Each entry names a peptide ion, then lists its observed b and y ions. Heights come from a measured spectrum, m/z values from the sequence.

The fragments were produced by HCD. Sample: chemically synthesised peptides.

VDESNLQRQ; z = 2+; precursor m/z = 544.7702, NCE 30
147.076: 136 "y1"
215.103: 954 "b2"
303.178: 500 "y2"
344.145: 182 "b3"
431.236: 863 "y3"
544.320: 999 "y4"
658.363: 500 "y5"
745.395: 863 "y6"
874.438: 863 "y7"
942.464: 91 "b8"
989.465: 818 "y8"

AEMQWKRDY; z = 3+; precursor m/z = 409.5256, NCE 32
182.081: 90 "y1"
201.087: 140 "b2"
297.108: 20 "y2"
384.195: 70 "y5++"
448.225: 40 "y6++"
453.209: 310 "y3"
513.745: 250 "y7++"
578.266: 100 "y8++"
581.304: 490 "y4"
767.383: 999 "y5"
895.442: 360 "y6"
1026.483: 20 "y7"

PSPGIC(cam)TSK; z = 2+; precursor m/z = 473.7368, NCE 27
147.113: 10 "y1"
185.092: 420 "b2"
234.145: 10 "y2"
335.193: 10 "y3"
381.694: 999 "y7++"
425.210: 110 "y8++"
495.223: 50 "y4"
608.307: 20 "y5"
665.329: 100 "y6"
762.381: 919 "y7"
849.413: 190 "y8"

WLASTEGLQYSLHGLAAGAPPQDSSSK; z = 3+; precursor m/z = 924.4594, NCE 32
147.113: 50 "y1"
300.171: 300 "b2"
371.208: 120 "b3"
408.209: 110 "y4"
423.204: 40 "y8++"
523.236: 80 "y5"
711.852: 40 "y15++"
748.347: 140 "y7"
845.400: 999 "y8"
893.442: 60 "y18++"
916.437: 60 "y9"
973.458: 130 "y10"
1042.524: 60 "y21++"
1044.496: 120 "y11"
1107.045: 50 "y22++"
1115.533: 100 "y12"
1157.569: 40 "y23++"
1201.085: 90 "y24++"
1228.617: 90 "y13"
1236.589: 80 "b11"
1285.638: 150 "y14"
1422.697: 80 "y15"

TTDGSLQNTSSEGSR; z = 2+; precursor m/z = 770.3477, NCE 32
175.119: 20 "y1"
203.103: 210 "b2"
262.151: 40 "y2"
318.130: 80 "b3"
319.172: 260 "y3"
375.151: 50 "b4"
448.215: 110 "y4"
462.183: 60 "b5"
483.218: 60 "y9++"
535.247: 240 "y5"
539.760: 20 "y10++"
575.267: 50 "b6"
611.787: 20 "y12++"
622.279: 450 "y6"
669.300: 30 "y13++"
703.326: 30 "b7"
719.824: 20 "y14++"
723.327: 509 "y7"
817.369: 30 "b8"
837.370: 999 "y8"
965.428: 849 "y9"
1078.512: 440 "y10"
1165.544: 180 "y11"
1222.566: 310 "y12"
1337.593: 390 "y13"

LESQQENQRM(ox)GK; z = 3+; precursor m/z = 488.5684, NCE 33
147.113: 40 "y1"
204.134: 50 "y2"
243.134: 320 "b2"
351.170: 30 "y3"
375.190: 20 "y6++"
439.711: 40 "y7++"
503.740: 150 "y8++"
507.271: 40 "y4"
567.770: 60 "y9++"
611.286: 999 "y10++"
675.807: 370 "y11++"
749.372: 90 "y6"
878.415: 110 "y7"
1006.473: 120 "y8"

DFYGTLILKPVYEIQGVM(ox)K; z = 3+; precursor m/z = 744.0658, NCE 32
147.113: 60 "y1"
263.103: 679 "b2"
294.148: 270 "y2"
393.217: 30 "y3"
426.166: 90 "b3"
450.238: 310 "y4"
483.187: 70 "b4"
578.297: 190 "y5"
584.235: 60 "b5"
590.308: 170 "y10++"
654.355: 250 "y11++"
691.381: 260 "y6"
697.319: 70 "b6"
710.897: 70 "y12++"
767.439: 160 "y13++"
810.403: 90 "b7"
820.423: 150 "y7"
823.981: 120 "y14++"
874.505: 80 "y15++"
903.016: 300 "y16++"
919.490: 110 "b16++"
923.487: 30 "b8"
983.487: 240 "y8"
984.547: 300 "y17++"
1082.555: 40 "y9"
1179.608: 999 "y10"
1307.703: 140 "y11"
1420.787: 110 "y12"